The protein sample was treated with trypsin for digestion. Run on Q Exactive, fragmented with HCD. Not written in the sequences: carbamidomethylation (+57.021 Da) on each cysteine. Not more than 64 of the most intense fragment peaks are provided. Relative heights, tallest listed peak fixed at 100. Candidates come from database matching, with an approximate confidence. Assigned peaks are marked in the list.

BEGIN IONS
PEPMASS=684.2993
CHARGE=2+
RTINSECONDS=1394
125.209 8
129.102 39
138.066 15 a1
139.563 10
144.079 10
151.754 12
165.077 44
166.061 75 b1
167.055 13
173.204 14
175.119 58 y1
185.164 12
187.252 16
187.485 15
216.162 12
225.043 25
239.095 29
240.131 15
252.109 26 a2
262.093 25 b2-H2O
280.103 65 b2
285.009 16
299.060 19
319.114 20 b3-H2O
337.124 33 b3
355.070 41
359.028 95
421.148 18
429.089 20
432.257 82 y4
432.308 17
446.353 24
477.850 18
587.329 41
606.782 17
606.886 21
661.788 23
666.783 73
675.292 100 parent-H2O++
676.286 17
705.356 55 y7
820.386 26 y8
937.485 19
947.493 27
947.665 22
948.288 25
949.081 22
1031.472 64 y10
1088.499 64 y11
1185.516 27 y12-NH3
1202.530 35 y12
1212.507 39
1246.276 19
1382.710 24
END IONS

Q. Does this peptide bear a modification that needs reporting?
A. Yes, this peptide carries formylation on the N-terminus.

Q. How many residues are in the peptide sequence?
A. Its length is 13 residues.

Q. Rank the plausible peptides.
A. [Formyl]-HNGPNDASDGTVR 90%

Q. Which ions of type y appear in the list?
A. y1, y4, y7, y8, y10, y11 and y12.